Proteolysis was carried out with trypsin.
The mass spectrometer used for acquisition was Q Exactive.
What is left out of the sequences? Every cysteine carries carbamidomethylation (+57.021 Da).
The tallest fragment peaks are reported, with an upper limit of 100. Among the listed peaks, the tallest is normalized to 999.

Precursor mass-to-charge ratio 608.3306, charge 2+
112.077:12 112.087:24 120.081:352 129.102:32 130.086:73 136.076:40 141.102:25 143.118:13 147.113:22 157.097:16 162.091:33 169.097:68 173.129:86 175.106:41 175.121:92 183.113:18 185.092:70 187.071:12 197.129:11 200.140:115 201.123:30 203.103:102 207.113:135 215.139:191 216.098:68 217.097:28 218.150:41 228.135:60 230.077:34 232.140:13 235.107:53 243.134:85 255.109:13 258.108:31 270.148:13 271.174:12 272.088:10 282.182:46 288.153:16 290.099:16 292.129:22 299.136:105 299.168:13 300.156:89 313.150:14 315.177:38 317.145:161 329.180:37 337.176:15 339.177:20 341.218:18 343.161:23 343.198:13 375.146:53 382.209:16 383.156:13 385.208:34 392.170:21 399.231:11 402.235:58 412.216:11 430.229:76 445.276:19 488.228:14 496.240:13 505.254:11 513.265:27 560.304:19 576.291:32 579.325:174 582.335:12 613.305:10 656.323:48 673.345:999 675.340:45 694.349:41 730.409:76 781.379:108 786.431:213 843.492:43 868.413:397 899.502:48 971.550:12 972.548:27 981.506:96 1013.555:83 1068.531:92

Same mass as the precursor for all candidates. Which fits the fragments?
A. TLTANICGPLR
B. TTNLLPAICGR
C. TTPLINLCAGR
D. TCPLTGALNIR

B fits best. b and y ion matches: 2 for A, 12 for B, 6 for C and 1 for D.

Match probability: 99%
Matched peaks: 112.087 is immonium R-NH3, 175.106 is a2, 175.121 is y1, 185.092 is b2-H2O, 203.103 is b2, 232.140 is y2, 282.182 is int(LPA), 299.136 is b3-H2O, 317.145 is b3, 329.180 is int(TNL), 337.176 is y6²⁺, 341.218 is int(NLL), 375.146 is y3-NH3, 385.208 is y7-NH3²⁺, 392.170 is y3, 402.235 is a4, 412.216 is b4-H2O, 430.229 is b4, 488.228 is y4-NH3, 505.254 is y4, 576.291 is y5, 656.323 is y6-NH3, 673.345 is y6, 786.431 is y7, 1013.555 is y9
Likely also present: LEGALGIDNIAK (2+), giving 147.113 is y1, 218.150 is y2, 243.134 is b2, 300.156 is b3, 445.276 is y4, 560.304 is y5, 730.409 is y7, 843.492 is y8, 971.550 is y10